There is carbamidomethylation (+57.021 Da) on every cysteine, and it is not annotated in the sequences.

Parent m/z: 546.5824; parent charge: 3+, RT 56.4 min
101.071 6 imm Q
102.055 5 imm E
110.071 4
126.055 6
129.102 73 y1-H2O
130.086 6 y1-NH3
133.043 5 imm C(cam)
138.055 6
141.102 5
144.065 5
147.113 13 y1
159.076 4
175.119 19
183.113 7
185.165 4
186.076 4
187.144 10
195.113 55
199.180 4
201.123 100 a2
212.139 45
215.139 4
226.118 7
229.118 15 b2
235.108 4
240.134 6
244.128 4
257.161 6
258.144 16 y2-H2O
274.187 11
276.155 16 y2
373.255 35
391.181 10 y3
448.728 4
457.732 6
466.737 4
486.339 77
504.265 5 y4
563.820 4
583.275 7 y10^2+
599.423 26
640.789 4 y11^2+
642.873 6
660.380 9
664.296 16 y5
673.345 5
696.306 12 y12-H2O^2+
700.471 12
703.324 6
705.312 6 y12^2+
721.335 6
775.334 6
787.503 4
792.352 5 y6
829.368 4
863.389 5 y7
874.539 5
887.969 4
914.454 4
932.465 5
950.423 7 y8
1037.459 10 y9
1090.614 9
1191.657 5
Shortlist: {"DLEDKSSAQCIDEK": "99%"}
PTMs: only the fixed ones; Elemental formula: C65H108N18O29S; Monoisotopic mass: 1636.7250 Da; Error: +0.2 ppm; Share of listed intensity explained: 42%; Bond coverage: 12 of 13; Protein: Tektin-5 (TEKT5, Q96M29); Location: 252-265; Species: Homo sapiens; Neutral mass: 1636.725 Da; Order not shown by the fragments: D1-L2

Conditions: The sample is from Homo sapiens. Sample conditions: material: ejaculated spermatozoa. Enzymatic digestion was performed using trypsin. Method used for fragmentation: HCD.